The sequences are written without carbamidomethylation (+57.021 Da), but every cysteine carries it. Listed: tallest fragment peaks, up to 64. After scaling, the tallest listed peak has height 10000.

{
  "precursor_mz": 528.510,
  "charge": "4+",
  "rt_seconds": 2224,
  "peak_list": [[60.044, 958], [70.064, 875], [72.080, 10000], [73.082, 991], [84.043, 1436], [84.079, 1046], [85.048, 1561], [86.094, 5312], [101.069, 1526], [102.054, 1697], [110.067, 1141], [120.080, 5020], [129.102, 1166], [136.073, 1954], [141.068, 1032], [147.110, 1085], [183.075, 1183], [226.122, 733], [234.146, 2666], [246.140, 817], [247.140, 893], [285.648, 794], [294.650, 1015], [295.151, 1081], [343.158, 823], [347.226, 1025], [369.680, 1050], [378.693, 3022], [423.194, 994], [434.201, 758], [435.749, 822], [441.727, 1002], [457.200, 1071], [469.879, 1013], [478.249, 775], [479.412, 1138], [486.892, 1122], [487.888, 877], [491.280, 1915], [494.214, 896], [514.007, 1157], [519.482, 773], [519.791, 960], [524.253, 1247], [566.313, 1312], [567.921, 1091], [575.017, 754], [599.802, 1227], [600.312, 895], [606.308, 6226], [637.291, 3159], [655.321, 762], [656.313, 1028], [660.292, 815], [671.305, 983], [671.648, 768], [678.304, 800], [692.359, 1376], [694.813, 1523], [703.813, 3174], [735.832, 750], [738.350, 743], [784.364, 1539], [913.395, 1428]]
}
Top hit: VVHGDEFEYKDSVDGSISK [90%]
Calculated monoisotopic mass: 2109.9855 Da
Explained intensity: 62%
Protein match: phosphoglucomutase (alpha-D-glucose-1,6-bisphosphate-dependent) (L484_011993, W9RGV2)
Protein positions: 488-506
Observed mass: 2110.011 Da
Order not shown by the fragments: V2-E6, Y9-D11, G15-S16
What each peak is: 60.044 is imm S; 72.080 is imm V; 73.082 is imm V iso1; 84.043 is imm E-H2O; 86.094 is imm L/I; 102.054 is imm E; 120.080 is imm F; 129.102 is y1-H2O+; 136.073 is imm Y; 147.110 is y1+; 234.146 is y2+; 246.140 is y5++; 294.650 is y6-H2O++; 295.151 is y6-NH3++; 347.226 is y3+; 457.200 is b8++; 491.280 is y5+; 524.253 is parent-NH3++++; 599.802 is y11++; 606.308 is y6+; 637.291 is b6+; 655.321 is y12-H2O++; 660.292 is b11++; 671.305 is y18+++; 694.813 is b12-H2O++; 703.813 is b12++; 784.364 is b7+; 913.395 is b8+

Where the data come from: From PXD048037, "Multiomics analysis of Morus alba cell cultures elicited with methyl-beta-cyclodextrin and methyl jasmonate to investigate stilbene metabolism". organism=Morus alba. Proteolysis was carried out with trypsin. Setup: 6550 iFunnel Q-TOF LC/MS, CID.